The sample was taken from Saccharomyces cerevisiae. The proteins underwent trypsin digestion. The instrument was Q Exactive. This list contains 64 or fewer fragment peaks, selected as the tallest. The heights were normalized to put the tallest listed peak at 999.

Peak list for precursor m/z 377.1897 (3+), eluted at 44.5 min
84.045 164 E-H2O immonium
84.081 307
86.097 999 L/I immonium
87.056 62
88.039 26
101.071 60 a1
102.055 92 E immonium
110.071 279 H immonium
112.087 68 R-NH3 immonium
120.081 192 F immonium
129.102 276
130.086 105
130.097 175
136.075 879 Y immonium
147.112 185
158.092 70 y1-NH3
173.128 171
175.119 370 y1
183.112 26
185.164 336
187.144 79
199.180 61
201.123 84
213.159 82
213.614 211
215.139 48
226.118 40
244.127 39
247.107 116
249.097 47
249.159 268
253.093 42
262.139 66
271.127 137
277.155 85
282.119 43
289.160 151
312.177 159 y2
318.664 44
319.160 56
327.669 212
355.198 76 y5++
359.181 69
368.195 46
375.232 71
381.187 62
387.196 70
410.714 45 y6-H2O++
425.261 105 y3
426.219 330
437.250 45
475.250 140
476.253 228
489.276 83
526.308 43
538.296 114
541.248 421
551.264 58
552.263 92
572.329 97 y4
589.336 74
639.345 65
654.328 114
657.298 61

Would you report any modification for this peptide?
No, none.

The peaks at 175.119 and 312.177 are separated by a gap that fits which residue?
The residue matching the gap of 137.058 is histidine (H), residue mass 137.059.

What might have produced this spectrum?
QYEHFIHR
Est. probability: 99%
Probably co-isolated: GSHVVYNSIR, charge 3, m/z 377.87; its peaks: b3 282.119, y3 375.232, b4 381.187, y4 489.276